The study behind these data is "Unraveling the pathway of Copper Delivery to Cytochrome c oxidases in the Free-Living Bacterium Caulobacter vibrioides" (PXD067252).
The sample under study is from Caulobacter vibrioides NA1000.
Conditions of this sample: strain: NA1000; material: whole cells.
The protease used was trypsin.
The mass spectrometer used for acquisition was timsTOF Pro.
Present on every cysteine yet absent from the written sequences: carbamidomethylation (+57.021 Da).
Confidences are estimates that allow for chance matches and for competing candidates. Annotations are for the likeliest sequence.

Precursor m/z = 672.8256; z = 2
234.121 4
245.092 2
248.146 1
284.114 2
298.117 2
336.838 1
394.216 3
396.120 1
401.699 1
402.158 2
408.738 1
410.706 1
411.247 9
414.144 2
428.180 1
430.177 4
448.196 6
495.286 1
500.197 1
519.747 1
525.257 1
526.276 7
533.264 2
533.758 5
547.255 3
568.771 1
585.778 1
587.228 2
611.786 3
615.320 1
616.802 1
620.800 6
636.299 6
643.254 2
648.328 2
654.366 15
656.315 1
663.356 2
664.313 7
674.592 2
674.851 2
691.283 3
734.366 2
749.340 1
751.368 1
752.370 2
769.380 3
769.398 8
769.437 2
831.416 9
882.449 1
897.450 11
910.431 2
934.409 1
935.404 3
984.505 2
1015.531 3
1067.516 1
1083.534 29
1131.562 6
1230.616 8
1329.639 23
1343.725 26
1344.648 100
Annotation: 411.247 [y3]; 526.276 [y4]; 654.366 [y5]; 769.398 [y6]; 897.450 [y7]; 1083.534 [y8]; 1230.616 [y9]; 448.196 [b3]; 691.283 [b5]; 934.409 [b7]; 585.778 [b9^2]; 394.216 [y3-NH3]; 752.370 [y6-NH3]; 533.264 [y8-H2O^2]; 533.758 [y8-NH3^2]; 245.092 [b2-NH3]; 234.121 [a2]; 664.313 [precursor-NH3^2]; 1344.648 [precursor]; 430.177 [internal-WQD]
Ranked matches:
- NFWQDKDHVR, firm
Modified residues: none | Calculated mass: 1343.6371 Da | Share of listed intensity explained: 62% | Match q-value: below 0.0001 | Protein: Serine protease, peptidase family S9A (CCNA_03802, A0A0H3CD87) | Organism: Caulobacter vibrioides | Neutral mass: 1343.637 Da | Stretches of unproven order: H8-V9